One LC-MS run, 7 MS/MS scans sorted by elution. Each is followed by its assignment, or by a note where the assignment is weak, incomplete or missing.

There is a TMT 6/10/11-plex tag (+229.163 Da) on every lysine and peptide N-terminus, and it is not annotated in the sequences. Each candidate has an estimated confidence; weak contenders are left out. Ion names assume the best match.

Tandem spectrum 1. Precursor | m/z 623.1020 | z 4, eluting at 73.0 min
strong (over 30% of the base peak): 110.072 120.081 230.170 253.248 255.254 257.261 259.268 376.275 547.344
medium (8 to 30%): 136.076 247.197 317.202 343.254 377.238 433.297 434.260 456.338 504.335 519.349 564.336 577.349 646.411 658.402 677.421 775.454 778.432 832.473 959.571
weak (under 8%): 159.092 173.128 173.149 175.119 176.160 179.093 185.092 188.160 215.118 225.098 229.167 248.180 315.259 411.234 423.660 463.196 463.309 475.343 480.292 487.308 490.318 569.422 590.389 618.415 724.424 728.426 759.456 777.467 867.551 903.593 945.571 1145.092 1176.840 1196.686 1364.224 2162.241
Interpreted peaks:
110.072,imm H
120.081,imm F
230.170,intact tag
376.275,y1
377.238,b1
434.260,b2
480.292,y7 2+
487.308,y2-NH3
504.335,y2
519.349,a3
547.344,b3
618.415,a4
646.411,b4
658.402,y4-H2O
759.456,y5-H2O
775.454,b5
777.467,y5
832.473,b6
959.571,y7
Suggested sequence: FGIVEGLM(ox)TTVHS(-h2o)ITATQK
Confidence: 0.55
Runners-up: FGIVEGLM(ox)TTVHSITAT(-h2o)QK, 0.20
The peaks do not settle the modification site.

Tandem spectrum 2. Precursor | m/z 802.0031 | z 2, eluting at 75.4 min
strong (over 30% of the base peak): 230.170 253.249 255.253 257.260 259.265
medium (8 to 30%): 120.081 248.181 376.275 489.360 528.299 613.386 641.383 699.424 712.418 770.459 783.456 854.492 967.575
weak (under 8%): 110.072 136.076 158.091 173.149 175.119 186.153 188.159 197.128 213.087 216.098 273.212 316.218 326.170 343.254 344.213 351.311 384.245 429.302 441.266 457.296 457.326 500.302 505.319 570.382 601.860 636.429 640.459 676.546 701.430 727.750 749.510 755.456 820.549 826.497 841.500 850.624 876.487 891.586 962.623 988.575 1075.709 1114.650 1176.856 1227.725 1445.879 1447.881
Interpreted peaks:
120.081,imm F
230.170,intact tag
376.275,y1
384.245,b2
441.266,b3
489.360,y2
500.302,a4
528.299,b4
613.386,a5
636.429,y3
641.383,b5
712.418,b6
749.510,y4
755.456,a7
783.456,b7
820.549,y5
826.497,a8
854.492,b8
891.586,y6
962.623,y7
967.575,b9
1075.709,y8
1114.650,b10
1227.725,b11
Suggested sequence: PGGSIAAALFLK
Confidence: 0.99
PTMs: only the fixed ones
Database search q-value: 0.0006
Protein match: Cytosol aminopeptidase domain-containing protein (KIW84_040262, A0A9D4X719)

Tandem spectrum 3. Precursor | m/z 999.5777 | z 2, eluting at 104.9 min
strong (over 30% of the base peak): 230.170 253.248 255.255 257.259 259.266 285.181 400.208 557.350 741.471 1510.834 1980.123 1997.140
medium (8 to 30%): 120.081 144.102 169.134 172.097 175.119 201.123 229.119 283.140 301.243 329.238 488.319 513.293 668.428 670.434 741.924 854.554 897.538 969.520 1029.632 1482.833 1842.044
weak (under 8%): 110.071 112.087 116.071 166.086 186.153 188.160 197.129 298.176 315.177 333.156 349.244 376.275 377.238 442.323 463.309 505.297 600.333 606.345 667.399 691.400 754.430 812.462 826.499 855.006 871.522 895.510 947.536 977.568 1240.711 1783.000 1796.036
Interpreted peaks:
112.087,imm R-NH3
120.081,imm F
175.119,y1
230.170,intact tag
349.244,a1
377.238,b1
488.319,y4
505.297,b2
600.333,y5-NH3
606.345,b3
969.520,b6
1029.632,y9
1482.833,a11
1510.834,b11
Suggested sequence: FQTLIDLSVIEILSR with a sodium ion in place of a proton (+21.982 Da) (unlocalised)
Confidence: 0.40

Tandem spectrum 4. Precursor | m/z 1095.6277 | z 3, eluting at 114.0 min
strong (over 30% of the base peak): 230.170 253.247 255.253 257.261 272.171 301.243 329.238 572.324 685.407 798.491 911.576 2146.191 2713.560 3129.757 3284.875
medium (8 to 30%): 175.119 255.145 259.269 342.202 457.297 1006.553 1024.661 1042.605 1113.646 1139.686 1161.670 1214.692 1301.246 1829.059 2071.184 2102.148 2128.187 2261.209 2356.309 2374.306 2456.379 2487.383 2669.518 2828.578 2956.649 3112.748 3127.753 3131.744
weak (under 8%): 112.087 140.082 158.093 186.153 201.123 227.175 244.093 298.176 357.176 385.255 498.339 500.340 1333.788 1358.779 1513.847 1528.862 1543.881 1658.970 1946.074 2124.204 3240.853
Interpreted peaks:
112.087,imm R-NH3
158.093,y1-NH3
175.119,y1
201.123,internal VT
227.175,internal LL
230.170,intact tag
244.093,internal QD
255.145,y2-NH3
272.171,y2
298.176,internal VTP
301.243,a1
329.238,b1
342.202,internal DLL
357.176,internal QDL
385.255,y3
457.297,b2
498.339,y4
572.324,b3
685.407,b4
798.491,b5
911.576,b6
1024.661,b7
1042.605,y10
1113.646,y11
1161.670,b8
1214.692,y12
1513.847,y15
1829.059,b15
2071.184,b17
2124.204,y21
2261.209,y22
2356.309,y23-H2O
2374.306,y23
2456.379,b22
2487.383,y24
2713.560,y26
2828.578,y27
2956.649,y28
3284.875,p
Suggested sequence: VQDLLLLDVTPLSLGLETAGGVMTVLIPR and a sodium ion in place of a proton (+21.982 Da), position not fixed by the fragments
Confidence: 0.90

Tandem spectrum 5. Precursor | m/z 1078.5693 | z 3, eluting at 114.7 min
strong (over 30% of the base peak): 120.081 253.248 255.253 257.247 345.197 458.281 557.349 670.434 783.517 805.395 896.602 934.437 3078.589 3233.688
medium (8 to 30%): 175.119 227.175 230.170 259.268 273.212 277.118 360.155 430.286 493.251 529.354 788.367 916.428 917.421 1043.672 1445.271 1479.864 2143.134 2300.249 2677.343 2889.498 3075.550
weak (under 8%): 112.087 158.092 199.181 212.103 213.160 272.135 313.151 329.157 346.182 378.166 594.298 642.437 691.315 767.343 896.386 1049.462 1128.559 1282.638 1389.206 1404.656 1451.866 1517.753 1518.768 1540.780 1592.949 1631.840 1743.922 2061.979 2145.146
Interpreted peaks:
112.087,imm R-NH3
120.081,imm F
158.092,y1-NH3
175.119,y1
199.181,internal LL-CO
212.103,internal PN
213.160,internal LV
227.175,internal LL
230.170,intact tag
272.135,y2-NH3
313.151,internal PNT
329.157,y3-NH3
345.197,b1
346.182,y3
430.286,a2
458.281,b2
493.251,y4
529.354,a3
557.349,b3
594.298,y5
642.437,a4
670.434,b4
691.315,y6-NH3
783.517,b5
788.367,y7-NH3
805.395,y7
896.602,b6
916.428,y8-H2O
934.437,y8
1043.672,b7
1049.462,y9
1282.638,y23 2+
1451.866,a11
1479.864,b11
1592.949,b12
2300.249,b19
2677.343,y24
2889.498,y26
3233.688,p
Suggested sequence: DLVLLLFETALLTSGFSLDEPNTFGNR, carrying a sodium ion in place of a proton (+21.982 Da) at an undetermined site
Confidence: 0.90

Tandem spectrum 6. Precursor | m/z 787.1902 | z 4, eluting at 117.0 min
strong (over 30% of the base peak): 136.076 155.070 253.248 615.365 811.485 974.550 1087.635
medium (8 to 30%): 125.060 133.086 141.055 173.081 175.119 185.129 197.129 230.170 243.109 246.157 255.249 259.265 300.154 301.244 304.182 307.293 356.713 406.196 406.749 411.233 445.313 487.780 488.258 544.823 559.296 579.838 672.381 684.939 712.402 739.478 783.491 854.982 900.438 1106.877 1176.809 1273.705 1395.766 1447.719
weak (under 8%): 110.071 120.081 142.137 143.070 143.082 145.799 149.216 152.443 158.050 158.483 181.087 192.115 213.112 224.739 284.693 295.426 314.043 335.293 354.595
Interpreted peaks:
136.076,imm Y
175.119,y1
230.170,intact tag
243.109,internal AGN
246.157,y2
300.154,internal AEV
301.244,a1
406.196,internal LEY
488.258,y5
559.296,y6
615.365,b5
672.381,y7
Suggested sequence: VGTGAPIYLAAVLEYLAAEVLELAGNAAR selected as M+1
Confidence: 0.60

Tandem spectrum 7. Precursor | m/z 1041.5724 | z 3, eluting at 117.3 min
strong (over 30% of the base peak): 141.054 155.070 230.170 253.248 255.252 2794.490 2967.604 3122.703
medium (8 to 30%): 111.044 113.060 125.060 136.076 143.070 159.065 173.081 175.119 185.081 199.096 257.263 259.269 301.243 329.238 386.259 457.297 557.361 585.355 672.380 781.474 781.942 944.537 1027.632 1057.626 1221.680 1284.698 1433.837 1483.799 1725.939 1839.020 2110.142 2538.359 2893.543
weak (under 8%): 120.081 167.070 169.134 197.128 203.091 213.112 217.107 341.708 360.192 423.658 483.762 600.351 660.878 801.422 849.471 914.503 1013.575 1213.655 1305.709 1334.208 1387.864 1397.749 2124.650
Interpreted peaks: no ion series assigned
Suggested sequence: no peptide assigned

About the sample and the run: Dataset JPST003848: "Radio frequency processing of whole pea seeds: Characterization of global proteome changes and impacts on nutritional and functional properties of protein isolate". Organism: Lathyrus oleraceus subsp. oleraceus. Sample details: material: seed protein isolate. Proteins were cut into peptides with trypsin. Mass spectrometer: Q Exactive.